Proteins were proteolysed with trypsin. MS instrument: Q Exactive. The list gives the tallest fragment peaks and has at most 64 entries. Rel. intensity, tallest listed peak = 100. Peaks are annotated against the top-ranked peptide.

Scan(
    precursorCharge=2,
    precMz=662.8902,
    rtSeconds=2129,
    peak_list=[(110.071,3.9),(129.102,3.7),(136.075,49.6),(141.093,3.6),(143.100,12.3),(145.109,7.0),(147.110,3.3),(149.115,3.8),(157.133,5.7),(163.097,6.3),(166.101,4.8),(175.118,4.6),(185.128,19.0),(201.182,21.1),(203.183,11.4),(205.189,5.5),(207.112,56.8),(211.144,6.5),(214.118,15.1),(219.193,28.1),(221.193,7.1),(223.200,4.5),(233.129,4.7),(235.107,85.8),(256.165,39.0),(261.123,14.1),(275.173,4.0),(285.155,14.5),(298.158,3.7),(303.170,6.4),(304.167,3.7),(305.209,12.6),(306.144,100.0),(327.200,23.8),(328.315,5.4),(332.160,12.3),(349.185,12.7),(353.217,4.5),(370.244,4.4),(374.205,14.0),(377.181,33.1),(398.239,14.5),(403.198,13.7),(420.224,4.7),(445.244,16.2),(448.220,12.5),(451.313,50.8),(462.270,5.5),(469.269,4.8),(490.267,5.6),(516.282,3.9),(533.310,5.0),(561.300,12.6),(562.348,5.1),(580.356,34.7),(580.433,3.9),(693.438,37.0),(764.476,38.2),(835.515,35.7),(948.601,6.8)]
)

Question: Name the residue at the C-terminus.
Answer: K, lysine.

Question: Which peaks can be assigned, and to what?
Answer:
451.31: y1
580.36: y2
693.44: y3
764.48: y4
835.52: y5
948.60: y6
235.11: b2
306.14: b3
377.18: b4
490.27: b5
561.30: b6
562.35: y2-H2O
207.11: a2
349.19: a4
462.27: a5
533.31: a6
157.13: internal AL-CO
185.13: internal AL
256.17: internal AAL
327.20: internal AALA
136.08: Y immonium
305.21: tag ion

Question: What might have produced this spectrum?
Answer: AYAALAALEK(+304.21)
Confidence: 0.99

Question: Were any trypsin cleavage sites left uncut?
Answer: None present.